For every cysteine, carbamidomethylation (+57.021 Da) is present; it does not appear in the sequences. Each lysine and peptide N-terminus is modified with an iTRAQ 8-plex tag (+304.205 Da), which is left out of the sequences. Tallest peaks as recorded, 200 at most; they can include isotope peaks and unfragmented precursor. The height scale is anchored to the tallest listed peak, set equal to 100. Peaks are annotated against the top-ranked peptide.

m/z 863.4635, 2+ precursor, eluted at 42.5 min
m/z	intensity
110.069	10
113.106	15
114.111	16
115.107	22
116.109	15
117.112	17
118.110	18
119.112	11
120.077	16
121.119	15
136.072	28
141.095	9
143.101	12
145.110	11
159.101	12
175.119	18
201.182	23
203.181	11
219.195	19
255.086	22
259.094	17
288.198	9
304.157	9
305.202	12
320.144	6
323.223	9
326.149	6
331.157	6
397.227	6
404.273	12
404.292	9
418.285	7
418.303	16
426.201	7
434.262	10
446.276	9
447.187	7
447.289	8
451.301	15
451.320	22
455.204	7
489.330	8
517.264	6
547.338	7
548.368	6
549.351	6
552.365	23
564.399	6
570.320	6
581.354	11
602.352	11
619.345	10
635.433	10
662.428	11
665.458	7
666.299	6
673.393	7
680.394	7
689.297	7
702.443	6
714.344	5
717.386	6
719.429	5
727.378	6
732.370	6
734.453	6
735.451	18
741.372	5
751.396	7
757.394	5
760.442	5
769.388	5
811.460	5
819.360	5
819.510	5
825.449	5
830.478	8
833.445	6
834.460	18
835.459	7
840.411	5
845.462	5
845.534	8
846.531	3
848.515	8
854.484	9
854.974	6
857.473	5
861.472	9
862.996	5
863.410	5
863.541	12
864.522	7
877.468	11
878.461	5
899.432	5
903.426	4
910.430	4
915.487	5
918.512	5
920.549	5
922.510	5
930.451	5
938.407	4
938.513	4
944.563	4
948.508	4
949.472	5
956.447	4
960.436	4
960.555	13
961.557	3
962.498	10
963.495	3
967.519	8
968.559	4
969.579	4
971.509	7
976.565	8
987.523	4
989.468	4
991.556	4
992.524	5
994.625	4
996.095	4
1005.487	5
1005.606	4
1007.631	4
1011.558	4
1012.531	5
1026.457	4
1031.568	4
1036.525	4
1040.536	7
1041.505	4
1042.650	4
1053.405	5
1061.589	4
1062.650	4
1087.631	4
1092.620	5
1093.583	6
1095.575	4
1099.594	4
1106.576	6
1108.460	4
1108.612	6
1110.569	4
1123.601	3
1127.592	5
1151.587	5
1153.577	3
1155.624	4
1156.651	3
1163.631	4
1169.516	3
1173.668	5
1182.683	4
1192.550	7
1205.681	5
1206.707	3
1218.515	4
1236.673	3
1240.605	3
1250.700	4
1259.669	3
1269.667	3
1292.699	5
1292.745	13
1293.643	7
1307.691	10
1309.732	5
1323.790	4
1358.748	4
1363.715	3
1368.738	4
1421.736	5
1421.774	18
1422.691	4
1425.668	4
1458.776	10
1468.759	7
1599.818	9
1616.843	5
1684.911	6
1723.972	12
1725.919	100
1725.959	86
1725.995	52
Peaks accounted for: y1 +R 175.119, y2 +L 288.198, y5 +PSF 619.345, y7 +QM 878.461, y8 +I 991.556, y10 +LT 1205.681, y11 +S 1292.699, b1 +E 434.262, b5 848.515, b6 +Q 976.565, y6-18 732.370, b5-18 830.478, b10-17 1421.736, precursor-18^2 854.484, precursor-17^2 854.974, tag reporter 113.106, tag reporter 114.111, tag reporter 115.107, tag reporter 116.109, tag reporter 117.112, tag reporter 118.110, tag reporter 119.112, tag reporter 121.119
Best candidate: ESLTIQMPSFLR
Estimated confidence: probable
Modifications: only the fixed ones
Molecular formula: C70[13C]7H128N19[15N]O22S
Calculated mass: 1724.9438 Da
Error: -18.2 ppm
Explained intensity: 15%
Backbone bonds with an ion: 8 of 11
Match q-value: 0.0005
Precursor neutral mass: 1724.912 Da

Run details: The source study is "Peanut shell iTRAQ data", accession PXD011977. Biological source: Arachis hypogaea. Recorded for this sample: run type: fraction series; material: shell; extract: high-pH reversed-phase peptide fraction; itraq channels: mixed treatment conditions. Proteins were subjected to digestion with trypsin. Spectra were acquired on TripleTOF 5600.